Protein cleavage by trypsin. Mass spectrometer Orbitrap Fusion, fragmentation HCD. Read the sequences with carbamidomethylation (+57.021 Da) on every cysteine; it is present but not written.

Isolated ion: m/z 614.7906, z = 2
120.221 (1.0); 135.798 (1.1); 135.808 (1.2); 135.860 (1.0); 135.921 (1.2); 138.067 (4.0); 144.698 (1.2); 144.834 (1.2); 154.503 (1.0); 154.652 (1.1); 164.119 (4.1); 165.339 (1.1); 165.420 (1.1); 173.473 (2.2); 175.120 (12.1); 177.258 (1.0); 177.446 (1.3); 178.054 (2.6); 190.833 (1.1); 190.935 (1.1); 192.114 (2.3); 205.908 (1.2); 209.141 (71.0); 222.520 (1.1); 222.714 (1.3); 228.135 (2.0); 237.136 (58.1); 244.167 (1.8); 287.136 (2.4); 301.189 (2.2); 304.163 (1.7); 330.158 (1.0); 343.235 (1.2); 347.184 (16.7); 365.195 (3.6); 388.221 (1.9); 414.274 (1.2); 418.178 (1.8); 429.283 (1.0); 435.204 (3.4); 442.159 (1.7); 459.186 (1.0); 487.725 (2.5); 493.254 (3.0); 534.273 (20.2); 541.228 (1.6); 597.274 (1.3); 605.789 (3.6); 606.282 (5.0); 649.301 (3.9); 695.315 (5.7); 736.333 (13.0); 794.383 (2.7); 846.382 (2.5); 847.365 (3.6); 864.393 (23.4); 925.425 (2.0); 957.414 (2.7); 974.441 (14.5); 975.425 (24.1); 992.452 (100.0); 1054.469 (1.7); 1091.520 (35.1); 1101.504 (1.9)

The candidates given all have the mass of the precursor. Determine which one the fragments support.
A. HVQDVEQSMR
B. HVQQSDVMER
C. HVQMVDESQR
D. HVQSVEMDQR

(B)

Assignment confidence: firm, 99%
Labelled peaks: 175.120 y1 +R; 304.163 y2 +E; 435.204 y3 +M; 534.273 y4 +V; 649.301 y5 +D; 736.333 y6 +S; 864.393 y7 +Q; 992.452 y8 +Q; 1091.520 y9 +V; 237.136 b2 +HV; 365.195 b3 +Q; 493.254 b4 +Q; 695.315 b6 +SD; 794.383 b7 +V; 925.425 b8 +M; 1054.469 b9 +E; 287.136 y2-NH3; 418.178 y3-NH3; 846.382 y7-H2O; 847.365 y7-NH3; 974.441 y8-H2O; 975.425 y8-NH3; 487.725 y8-H2O 2+; 347.184 b3-H2O; 209.141 a2; 605.789 prec-H2O 2+; 606.282 prec-NH3 2+; 228.135 internal VQ; 459.186 internal QQSD